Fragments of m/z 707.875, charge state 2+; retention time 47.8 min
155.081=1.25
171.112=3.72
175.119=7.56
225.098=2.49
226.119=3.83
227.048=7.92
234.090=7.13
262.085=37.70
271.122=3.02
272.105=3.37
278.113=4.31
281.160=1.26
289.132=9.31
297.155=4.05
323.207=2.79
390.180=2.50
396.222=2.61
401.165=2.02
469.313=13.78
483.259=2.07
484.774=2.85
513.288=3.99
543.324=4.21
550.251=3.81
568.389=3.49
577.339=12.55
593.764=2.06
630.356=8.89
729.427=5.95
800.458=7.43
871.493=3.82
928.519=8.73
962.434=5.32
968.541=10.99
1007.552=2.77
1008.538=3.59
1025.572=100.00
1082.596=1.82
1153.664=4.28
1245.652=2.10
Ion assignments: 175.119 = y1 +R; 543.324 = y5; 630.356 = y6 +S; 729.427 = y7 +V; 800.458 = y8 +A; 871.493 = y9 +A; 928.519 = y10 +G; 1025.572 = y11 +P; 513.288 = y11++; 1153.664 = y12 +K; 577.339 = y12++; 262.085 = b2 +TC[Carbamidomethyl]; 390.180 = b3 +K; 1007.552 = y11-H2O; 1008.538 = y11-NH3; 234.090 = a2; 155.081 = PG internal; 171.112 = AV internal; 226.119 = PGA internal; 289.132 = C[Carbamidomethyl]K internal; 297.155 = PGAA internal; 396.222 = PGAAV internal; 483.259 = PGAAVS internal
Likeliest peptide: TC[Carbamidomethyl]KPGAAVSPSALR
Conf.: 99%
Modifications: carbamidomethylation on C2 | Elemental formula: C59H103N19O19S | Monoisotopic mass: 1413.7398 Da | Share of listed intensity explained: 77% | Bond coverage: 9 of 13 | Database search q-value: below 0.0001 | Protein match: Uncharacterized protein (SPO1094a, V5V0J3) | Species: Ruegeria pomeroyi | Observed mass: 1413.735 Da

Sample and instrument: The study's record names Alteromonas macleodii and Ruegeria pomeroyi DSS-3. Conditions of this sample: strain: DSS-3; material: cells; medium: acetate. The digestion used trypsin. Mass spectrometer: Orbitrap Fusion.